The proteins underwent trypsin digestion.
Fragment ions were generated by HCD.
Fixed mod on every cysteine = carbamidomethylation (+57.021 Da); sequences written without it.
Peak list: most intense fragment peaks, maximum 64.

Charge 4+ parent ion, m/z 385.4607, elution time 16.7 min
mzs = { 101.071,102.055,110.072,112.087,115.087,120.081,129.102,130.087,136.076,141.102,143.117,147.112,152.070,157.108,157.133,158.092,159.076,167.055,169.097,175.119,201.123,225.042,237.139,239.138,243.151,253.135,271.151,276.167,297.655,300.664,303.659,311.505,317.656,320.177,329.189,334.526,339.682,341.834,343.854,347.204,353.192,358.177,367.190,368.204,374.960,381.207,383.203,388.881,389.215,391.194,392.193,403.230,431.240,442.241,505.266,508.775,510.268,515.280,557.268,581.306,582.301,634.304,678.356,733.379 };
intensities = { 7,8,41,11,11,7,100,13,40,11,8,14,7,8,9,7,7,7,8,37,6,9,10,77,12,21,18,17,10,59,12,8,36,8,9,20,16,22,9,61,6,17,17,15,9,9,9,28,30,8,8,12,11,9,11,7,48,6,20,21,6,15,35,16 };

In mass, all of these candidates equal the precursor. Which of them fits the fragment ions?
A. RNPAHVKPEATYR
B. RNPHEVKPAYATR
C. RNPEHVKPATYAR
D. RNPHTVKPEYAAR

The answer is RNPHEVKPAYATR, option B. A count of matched b and y ions gives 6 for A, 19 for B, 15 for C and 7 for D.

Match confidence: 0.99
Peak annotations: imm E = 102.06, imm H = 110.07, imm R-17 = 112.09, imm Y = 136.08, PA-28 internal = 141.10, y1-18 = 157.11, y1-17 = 158.09, PA internal = 169.10, y1 = 175.12, b4(2+) = 253.14, b2 = 271.15, y2 = 276.17, b5(2+) = 317.66, b8(3+) = 320.18, y6(2+) = 339.68, b9(3+) = 343.85, y3 = 347.20, b6(2+) = 367.19, b3 = 368.20, prec-17(4+) = 381.21, b7(2+) = 431.24, b4 = 505.27, y9-18(2+) = 508.78, y4 = 510.27, b9(2+) = 515.28, y5 = 581.31, b5 = 634.30, y6 = 678.36, b6 = 733.38